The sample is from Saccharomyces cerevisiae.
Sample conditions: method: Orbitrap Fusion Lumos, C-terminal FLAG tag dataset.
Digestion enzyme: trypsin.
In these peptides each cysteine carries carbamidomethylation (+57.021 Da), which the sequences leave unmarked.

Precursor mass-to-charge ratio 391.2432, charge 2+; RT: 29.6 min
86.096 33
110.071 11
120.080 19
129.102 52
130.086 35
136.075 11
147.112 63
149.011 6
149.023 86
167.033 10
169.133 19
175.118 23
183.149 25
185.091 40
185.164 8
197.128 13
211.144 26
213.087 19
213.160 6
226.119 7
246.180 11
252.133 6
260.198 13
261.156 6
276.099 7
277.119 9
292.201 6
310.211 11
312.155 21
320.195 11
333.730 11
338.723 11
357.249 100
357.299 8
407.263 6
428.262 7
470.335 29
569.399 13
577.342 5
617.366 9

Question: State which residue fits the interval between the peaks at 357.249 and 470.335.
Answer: The step is 113.086; leucine or isoleucine (L/I) has residue mass 113.084 and matches it.

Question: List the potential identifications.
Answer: DPVIPIK
Estimated confidence: 0.99

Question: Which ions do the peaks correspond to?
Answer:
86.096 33 imm(L/I)
110.071 11 ?
120.080 19 ?
129.102 52 y1-H2O
130.086 35 y1-NH3
136.075 11 ?
147.112 63 y1
149.011 6 ?
149.023 86 ?
167.033 10 ?
169.133 19 int. PV-CO
175.118 23 ?
183.149 25 int. IP-CO
185.091 40 a2
185.164 8 int. VI-CO
197.128 13 int. PV
211.144 26 int. IP
213.087 19 b2
213.160 6 int. VI
226.119 7 ?
246.180 11 ?
252.133 6 ?
260.198 13 y2
261.156 6 ?
276.099 7 ?
277.119 9 ?
292.201 6 ?
310.211 11 int. PVI
312.155 21 b3
320.195 11 ?
333.730 11 y6^2
338.723 11 ?
357.249 100 y3
357.299 8 ?
407.263 6 int. PVIP
428.262 7 ?
470.335 29 y4
569.399 13 y5
577.342 5 ?
617.366 9 b6-H2O

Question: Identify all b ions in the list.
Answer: b2 and b3.

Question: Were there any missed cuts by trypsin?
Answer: None present.

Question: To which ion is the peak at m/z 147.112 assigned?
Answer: Ion y1 is the peak at m/z 147.112: the last residue (K), charge 1+.

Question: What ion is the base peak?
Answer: The peak at m/z 357.249 is the ion y3, which here means the last 3 residues (PIK), charge 1+.